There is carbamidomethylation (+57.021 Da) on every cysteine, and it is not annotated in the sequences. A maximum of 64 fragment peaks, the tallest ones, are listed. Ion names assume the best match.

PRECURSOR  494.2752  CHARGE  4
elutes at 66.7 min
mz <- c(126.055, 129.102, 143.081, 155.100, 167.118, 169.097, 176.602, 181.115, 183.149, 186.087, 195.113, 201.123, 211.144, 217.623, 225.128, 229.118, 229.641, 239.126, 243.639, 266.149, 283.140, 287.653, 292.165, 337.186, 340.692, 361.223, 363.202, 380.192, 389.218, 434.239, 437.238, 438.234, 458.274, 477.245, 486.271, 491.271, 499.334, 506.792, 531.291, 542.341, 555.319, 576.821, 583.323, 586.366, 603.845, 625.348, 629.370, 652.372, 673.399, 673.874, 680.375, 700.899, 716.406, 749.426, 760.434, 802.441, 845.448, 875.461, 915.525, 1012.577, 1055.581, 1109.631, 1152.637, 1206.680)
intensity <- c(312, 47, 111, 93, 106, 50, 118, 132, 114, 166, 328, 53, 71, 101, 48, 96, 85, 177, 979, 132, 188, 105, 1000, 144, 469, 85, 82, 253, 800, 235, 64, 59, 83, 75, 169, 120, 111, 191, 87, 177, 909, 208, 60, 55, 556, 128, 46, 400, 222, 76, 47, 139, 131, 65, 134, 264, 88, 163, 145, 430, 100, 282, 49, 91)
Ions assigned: 129.102 y1-H2O, 167.118 y4+++, 186.087 b2, 266.149 APP internal, 283.140 b3, 292.165 PPP internal, 363.202 APPP internal, 380.192 b4, 389.218 PPPP internal, 437.238 PPLE internal, 477.245 b5, 486.271 PPPPP internal, 499.334 y4, 506.792 y9++, 555.319 y10++, 583.323 PPPPPP internal, 586.366 y5, 603.845 y11++, 652.372 y12++, 673.399 y6, 700.899 y13++, 749.426 y14++, 802.441 y7, 915.525 y8, 1012.577 y9, 1109.631 y10, 1206.680 y11
Leading candidate: [Carbamyl]-AAPPPPPPPPPLESSPRVK, probability 80%; or anything else, probability 20%

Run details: The proteins underwent trypsin digestion. Spectra were recorded on Orbitrap Exploris 480 using HCD fragmentation.